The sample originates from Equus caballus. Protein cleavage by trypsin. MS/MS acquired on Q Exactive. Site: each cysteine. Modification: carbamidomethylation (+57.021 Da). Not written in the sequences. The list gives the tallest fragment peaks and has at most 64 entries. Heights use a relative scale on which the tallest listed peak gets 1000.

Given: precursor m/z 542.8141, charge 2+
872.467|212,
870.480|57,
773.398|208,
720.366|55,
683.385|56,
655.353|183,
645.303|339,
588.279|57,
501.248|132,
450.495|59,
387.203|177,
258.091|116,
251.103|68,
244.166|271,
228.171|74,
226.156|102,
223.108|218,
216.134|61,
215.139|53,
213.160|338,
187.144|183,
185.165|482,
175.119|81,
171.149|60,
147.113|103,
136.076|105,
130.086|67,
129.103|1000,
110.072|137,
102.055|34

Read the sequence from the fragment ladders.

Neutral mass 1083.614 Da (precursor m/z 542.8141, 2+).

y series from the C-terminal end, starting value H2O + H+ (19.018):
y1 147.113: +128.095 = K
y2 244.166: +97.053 = P
y4 501.248: +257.082 = a gap that could be C(+57.02) + P, or E + Q
y5 588.279: +87.031 = S
y6 645.303: +57.024 = G
y7 773.398: +128.095 = K
y8 872.467: +99.069 = V
Mass difference, last y ion to MH+: 212.15 = a gap that could be L/I + V

Reading, N- to C-terminus: (212.15 Da)VKGS(257.082 Da)PK (unresolved stretches are given as masses).

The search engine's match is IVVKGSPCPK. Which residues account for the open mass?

Gap 212.15 -> IV (212.152)
Gap 257.082 -> PC(cam) (257.083)
The peptide's calculated mass is 1083.611 Da.

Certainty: almost certain, 99%
Peaks accounted for: 147.113: y1 | 244.166: y2 | 501.248: y4 | 588.279: y5 | 645.303: y6 | 773.398: y7 | 387.203: y7^2+ | 872.467: y8 | 213.160: b2 | 129.103: y1-H2O | 130.086: y1-NH3 | 226.156: y2-H2O | 185.165: a2 | 228.171: internal VK | 258.091: internal PC